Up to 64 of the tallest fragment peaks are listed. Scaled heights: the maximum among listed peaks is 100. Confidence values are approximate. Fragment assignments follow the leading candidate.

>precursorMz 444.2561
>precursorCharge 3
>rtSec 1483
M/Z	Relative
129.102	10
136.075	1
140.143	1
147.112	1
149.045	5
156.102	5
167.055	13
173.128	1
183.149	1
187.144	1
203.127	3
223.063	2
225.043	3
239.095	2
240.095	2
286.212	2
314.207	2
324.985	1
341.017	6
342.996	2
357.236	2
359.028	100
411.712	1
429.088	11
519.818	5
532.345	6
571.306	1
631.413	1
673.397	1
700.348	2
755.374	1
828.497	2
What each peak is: y1+ at 147.112, y5+ at 532.345, y6+ at 631.413, b2+ at 314.207, b4+ at 571.306, b5+ at 700.348, y1-H2O+ at 129.102, a1+ at 173.128, a2+ at 286.212
ID: K(lac)LEQEVSGLKK - tentative, 40%
Observed mass: 1329.746 Da

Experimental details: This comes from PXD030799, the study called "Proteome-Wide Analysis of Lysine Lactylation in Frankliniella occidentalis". Sampled organism(s): Frankliniella sp. BIOUG14947-G11. Cleavage enzyme: trypsin. Instrument used: Q Exactive HF. Fragmentation used: HCD.